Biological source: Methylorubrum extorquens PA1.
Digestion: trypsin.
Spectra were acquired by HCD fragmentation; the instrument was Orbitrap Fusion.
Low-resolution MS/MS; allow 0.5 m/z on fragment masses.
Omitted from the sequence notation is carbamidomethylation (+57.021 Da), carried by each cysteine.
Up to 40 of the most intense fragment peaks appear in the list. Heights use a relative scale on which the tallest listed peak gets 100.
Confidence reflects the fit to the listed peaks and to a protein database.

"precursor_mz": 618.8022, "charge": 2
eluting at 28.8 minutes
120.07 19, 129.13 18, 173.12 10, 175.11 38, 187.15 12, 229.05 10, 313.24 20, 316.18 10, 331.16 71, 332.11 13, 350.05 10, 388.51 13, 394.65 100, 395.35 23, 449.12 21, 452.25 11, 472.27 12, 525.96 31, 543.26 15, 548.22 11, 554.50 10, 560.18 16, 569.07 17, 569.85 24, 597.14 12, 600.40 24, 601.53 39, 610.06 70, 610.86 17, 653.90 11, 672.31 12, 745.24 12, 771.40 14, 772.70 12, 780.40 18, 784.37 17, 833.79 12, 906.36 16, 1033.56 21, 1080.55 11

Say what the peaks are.
175.11 = y1, 331.16 = y2, 560.18 = y4, 394.65 = y6++, 452.25 = y7++, 525.96 = y8++, 187.15 = b2, 449.12 = b4, 548.22 = b5, 906.36 = b8, 313.24 = y2-H2O, 543.26 = y4-NH3, 316.18 = b3-H2O, 610.06 = prec-H2O++, 120.07 = Imm-F

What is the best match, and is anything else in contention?
VSFDVENDRR (99%)